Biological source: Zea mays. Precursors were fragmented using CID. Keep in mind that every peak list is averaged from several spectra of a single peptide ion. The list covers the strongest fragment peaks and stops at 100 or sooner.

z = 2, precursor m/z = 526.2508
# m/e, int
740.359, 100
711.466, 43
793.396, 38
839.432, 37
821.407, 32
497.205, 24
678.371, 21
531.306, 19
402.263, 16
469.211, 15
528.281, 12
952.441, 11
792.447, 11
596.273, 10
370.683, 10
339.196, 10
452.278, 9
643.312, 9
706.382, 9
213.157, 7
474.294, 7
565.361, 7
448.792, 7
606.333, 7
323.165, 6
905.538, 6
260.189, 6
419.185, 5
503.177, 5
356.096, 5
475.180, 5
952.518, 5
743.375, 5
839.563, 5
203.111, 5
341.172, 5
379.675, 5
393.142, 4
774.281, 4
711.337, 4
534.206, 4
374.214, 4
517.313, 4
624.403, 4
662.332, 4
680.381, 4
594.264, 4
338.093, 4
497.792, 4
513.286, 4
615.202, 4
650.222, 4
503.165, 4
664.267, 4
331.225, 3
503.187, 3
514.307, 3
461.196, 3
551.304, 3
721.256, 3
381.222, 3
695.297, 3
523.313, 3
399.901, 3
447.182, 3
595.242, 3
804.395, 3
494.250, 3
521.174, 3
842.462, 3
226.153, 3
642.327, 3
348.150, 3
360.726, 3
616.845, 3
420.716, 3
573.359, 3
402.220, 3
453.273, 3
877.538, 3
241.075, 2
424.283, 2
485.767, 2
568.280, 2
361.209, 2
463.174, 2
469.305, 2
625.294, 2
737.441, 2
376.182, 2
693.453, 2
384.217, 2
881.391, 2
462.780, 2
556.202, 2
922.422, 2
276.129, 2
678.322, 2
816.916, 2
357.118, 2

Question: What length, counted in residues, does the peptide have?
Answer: The peptide has 9 residues.

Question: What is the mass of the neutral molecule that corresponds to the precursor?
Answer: From (m/z − 1.00728) × 2 we get 1050.487 Da.

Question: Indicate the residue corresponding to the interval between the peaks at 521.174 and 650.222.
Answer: The gap amounts to 129.048; the matching residue is glutamate (E) at residue mass 129.043.

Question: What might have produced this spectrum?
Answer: {"EEDFEAALK": "99%"}

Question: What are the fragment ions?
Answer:
260.189 → y2
331.225 → y3
402.263 → y4
531.306 → y5
678.371 → y6
793.396 → y7
922.422 → y8
521.174 → b4
650.222 → b5
721.256 → b6
513.286 → y5-H2O
241.075 → b2-H2O
356.096 → b3-H2O
503.177 → b4-H2O
774.281 → b7-H2O

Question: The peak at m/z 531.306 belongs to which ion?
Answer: The m/z 531.306 peak is y5, meaning the last 5 residues (EAALK), charge 1+.

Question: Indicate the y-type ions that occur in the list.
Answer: y2, y3, y4, y5, y6, y7 and y8.

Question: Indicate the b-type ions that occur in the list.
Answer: b4, b5 and b6.